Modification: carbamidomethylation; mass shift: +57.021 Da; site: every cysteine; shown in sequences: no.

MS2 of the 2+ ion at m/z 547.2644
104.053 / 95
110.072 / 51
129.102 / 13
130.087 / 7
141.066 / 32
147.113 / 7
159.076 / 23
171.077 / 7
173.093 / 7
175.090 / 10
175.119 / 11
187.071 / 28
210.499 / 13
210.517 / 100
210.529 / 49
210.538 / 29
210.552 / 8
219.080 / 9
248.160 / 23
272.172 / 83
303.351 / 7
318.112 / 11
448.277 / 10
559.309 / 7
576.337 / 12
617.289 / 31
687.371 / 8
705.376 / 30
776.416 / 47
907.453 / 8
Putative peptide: ADMAEQSLTK - 0.99
Molecular formula: C44H76N12O18S | Monoisotopic mass: 1092.5121 Da | Error: +1.9 ppm | Matched intensity: 42% | Bonds covered: 7 of 9 | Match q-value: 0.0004 | Precursor neutral mass: 1092.514 Da
Assignments: immonium M (104.053), y_1-H2O (129.102), y_1-NH3 (130.087), y_1 (147.113), a_2 (159.076), b_2 (187.071), y_2 (248.160), b_3 (318.112), y_4 (448.277), y_5-NH3 (559.309), y_5 (576.337), y_6-H2O (687.371), y_6 (705.376), y_7 (776.416), y_8 (907.453)

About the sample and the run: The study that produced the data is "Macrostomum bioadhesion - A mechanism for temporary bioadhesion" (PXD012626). The biological source of the sample is Macrostomum lignano. The sample: strain: DV1; material: tail tissue; extract: deglycosylated. The enzyme used for digestion was trypsin. Precursors were fragmented using HCD; instrument: Q Exactive.